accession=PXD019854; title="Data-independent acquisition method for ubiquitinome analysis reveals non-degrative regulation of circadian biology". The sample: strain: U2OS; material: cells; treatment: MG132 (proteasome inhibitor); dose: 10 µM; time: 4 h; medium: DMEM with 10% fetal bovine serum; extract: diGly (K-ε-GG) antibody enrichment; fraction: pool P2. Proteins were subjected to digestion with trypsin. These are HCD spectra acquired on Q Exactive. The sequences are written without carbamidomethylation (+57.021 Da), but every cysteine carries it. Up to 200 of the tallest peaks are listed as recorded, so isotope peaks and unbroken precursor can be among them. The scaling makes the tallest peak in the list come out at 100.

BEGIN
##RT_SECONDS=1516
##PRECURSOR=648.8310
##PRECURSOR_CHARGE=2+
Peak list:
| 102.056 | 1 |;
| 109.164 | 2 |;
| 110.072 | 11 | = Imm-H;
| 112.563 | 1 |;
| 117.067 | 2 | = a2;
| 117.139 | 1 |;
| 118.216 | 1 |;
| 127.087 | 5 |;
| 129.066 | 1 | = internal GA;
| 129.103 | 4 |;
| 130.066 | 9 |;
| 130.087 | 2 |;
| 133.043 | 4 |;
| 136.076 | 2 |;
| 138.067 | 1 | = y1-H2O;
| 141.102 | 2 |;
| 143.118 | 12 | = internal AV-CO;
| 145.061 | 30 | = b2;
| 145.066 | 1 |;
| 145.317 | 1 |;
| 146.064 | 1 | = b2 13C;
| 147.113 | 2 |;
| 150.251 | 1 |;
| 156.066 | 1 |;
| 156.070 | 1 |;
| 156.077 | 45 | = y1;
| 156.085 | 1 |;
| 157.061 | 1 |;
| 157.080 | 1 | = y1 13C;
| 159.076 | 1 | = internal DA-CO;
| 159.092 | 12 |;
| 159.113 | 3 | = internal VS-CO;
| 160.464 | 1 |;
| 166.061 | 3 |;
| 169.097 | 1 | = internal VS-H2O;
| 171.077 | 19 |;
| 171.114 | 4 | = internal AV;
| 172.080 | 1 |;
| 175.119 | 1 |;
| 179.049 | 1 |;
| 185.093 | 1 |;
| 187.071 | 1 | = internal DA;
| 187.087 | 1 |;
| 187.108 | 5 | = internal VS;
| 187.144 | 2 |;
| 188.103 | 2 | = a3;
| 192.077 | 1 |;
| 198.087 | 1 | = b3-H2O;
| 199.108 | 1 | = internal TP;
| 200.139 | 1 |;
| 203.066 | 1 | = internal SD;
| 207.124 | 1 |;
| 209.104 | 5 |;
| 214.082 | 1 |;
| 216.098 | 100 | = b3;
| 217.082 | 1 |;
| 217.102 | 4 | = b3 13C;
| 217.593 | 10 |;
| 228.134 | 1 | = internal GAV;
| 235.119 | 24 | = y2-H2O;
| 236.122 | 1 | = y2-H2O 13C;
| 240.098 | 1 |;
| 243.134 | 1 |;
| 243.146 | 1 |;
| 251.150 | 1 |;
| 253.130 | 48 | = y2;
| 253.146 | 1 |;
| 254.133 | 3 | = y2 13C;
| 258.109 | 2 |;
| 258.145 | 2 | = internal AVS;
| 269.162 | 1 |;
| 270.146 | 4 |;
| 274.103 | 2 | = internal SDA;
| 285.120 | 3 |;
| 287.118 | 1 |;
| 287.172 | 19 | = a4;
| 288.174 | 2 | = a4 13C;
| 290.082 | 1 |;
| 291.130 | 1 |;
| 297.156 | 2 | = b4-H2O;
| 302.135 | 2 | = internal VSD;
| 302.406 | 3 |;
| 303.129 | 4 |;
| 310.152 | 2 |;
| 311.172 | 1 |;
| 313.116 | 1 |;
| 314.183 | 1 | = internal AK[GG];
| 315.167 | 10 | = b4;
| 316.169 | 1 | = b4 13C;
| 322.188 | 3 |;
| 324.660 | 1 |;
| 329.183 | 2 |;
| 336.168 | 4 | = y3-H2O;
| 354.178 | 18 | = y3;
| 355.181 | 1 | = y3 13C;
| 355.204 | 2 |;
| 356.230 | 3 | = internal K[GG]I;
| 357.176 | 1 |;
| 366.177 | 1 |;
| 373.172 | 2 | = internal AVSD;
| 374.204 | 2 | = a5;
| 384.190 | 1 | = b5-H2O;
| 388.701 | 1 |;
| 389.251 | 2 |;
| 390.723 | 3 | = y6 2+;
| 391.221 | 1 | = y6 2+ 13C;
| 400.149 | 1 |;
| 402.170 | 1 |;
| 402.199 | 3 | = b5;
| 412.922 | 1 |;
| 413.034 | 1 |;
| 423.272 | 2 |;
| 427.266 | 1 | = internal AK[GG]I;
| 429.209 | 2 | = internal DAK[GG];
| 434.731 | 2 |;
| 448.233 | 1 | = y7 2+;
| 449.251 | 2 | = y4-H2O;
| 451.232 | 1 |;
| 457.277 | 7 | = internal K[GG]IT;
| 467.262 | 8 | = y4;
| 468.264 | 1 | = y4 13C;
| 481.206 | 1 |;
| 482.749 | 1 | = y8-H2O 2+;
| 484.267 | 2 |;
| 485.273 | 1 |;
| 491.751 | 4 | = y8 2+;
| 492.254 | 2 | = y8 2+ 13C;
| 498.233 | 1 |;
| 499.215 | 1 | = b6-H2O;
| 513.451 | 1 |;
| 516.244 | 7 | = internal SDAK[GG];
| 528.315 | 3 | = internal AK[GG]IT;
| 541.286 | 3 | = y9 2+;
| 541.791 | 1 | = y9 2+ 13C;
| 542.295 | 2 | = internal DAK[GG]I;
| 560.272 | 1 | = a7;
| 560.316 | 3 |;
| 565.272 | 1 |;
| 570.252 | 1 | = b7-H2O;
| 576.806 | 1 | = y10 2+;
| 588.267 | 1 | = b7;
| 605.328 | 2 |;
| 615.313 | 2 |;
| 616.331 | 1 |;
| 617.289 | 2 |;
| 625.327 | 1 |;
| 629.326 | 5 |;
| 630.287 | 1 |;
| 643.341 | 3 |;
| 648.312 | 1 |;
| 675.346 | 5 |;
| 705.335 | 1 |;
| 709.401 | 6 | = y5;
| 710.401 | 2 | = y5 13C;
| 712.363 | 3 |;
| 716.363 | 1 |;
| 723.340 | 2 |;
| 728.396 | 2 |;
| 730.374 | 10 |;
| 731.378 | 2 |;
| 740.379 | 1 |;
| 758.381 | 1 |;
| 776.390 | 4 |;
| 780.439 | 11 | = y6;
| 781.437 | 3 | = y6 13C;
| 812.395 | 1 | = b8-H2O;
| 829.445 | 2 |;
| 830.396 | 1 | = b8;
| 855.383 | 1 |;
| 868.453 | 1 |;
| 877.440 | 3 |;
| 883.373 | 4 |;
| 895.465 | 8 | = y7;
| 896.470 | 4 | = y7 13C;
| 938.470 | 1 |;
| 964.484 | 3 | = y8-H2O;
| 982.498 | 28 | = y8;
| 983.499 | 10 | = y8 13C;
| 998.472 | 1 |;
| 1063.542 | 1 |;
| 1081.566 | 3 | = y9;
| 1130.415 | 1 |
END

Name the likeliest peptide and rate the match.
SGAVSDAK[GG]ITPH [99%]

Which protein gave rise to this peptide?
Transformation/transcription domain-associated protein (TRRAP, Q9Y4A5), residues 3355 to 3366.

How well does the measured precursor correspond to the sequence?
From the calculated m/z, 648.8308, an error of +0.4 ppm follows.